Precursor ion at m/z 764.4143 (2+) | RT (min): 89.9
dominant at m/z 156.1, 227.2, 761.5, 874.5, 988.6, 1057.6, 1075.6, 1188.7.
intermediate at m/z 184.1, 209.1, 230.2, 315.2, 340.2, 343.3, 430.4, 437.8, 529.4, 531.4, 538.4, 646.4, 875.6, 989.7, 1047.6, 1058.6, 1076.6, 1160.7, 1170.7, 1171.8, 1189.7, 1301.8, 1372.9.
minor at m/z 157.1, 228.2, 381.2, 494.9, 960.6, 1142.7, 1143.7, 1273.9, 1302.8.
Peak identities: y1 +H = 156.1, y2 +A = 227.2, y3 +I = 340.2, b1 +[TMT6plex]-L = 343.3, b2 +S = 430.4, b3 +T = 531.4, b4 +D = 646.4, b5 +D = 761.5, b6 +L = 874.5, b7 +N = 988.6, b8 +S = 1075.6, b9 +L = 1188.7, b10 +I = 1301.8, b11 +A = 1372.9, y2-H2O = 209.1, b8-H2O = 1057.6, b9-H2O = 1170.7, a1 = 315.2, a7 = 960.6, a8 = 1047.6, a9 = 1160.7, a10 = 1273.9, b6 iso1 = 875.6, b7 iso1 = 989.7, b8 iso1 = 1076.6, b9 iso1 = 1189.7, b10 iso1 = 1302.8
Call: [TMT6plex]-LSTDDLNSLIAH
Chance of being right: 0.99
Modified residues: a TMT 6/10/11-plex tag on the N-terminus
Mass error: -0.2 ppm
Bond coverage: 11 of 11
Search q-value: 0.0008
Protein match: MICOS complex subunit MIC60 (IMMT, Q16891)
Neutral mass: 1526.814 Da

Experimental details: The sample was taken from Homo sapiens. The proteins had been digested by trypsin. Spectra were recorded on Orbitrap Fusion using HCD fragmentation. MS2 resolution: low (0.5 m/z tolerance).